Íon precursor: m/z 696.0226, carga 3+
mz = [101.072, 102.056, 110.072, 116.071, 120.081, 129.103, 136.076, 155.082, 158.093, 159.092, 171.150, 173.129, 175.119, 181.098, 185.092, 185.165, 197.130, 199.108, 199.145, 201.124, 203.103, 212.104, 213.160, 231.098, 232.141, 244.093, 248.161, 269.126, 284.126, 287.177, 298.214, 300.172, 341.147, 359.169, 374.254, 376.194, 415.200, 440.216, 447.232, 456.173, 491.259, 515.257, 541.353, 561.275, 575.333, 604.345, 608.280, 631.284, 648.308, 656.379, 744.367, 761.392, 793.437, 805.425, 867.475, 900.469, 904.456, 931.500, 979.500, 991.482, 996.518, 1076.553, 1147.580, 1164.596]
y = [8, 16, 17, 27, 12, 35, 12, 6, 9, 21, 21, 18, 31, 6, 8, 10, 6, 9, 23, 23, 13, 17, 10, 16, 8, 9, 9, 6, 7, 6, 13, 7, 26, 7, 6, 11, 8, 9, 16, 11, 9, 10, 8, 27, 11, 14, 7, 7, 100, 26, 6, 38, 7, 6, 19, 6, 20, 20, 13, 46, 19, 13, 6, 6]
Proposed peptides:
- KIWLDPNEVSE(+14.02)ISNANSR, probability 90%
Mods: methylation on E11 | Formula: C90H144N26O31 | Monoisotopic mass: 2085.0491 Da | Precursor error: -1.5 ppm | Share of listed intensity explained: 60% | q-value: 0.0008 | Residues whose order the peaks leave open: K1-L4, P6-N7, N16-S17
Interpreted peaks: immonium E = 102.056, y1-17 = 158.093, immonium W = 159.092, internal IS-28 = 173.129, y1 = 175.119, internal IS = 201.124, internal SE(+14.02)-28 = 203.103, internal PN = 212.104, internal SE(+14.02) = 231.098, internal NE = 244.093, internal IW = 300.172, internal PNE = 341.147, y3-17 = 359.169, y3 = 376.194, internal WLD = 415.200, internal LDPN = 440.216, y4 = 447.232, internal DPNE = 456.173, b4 = 541.353, y5 = 561.275, y6-17 = 631.284, y6 = 648.308, b5 = 656.379, y7-17 = 744.367, y7 = 761.392, b7 = 867.475, y8 = 904.456, y9 = 991.482, b8 = 996.518

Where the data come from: The sample derives from Neurospora crassa. Sample details: strain: FGSC 2489; genotype: wild type; medium: Vogel's salts, pre-grown on 2% sucrose; treatment: cellobiose; dose: 0.5%; time: 2 minute. Enzyme used for proteolysis: trypsin. The spectra were recorded on Q Exactive.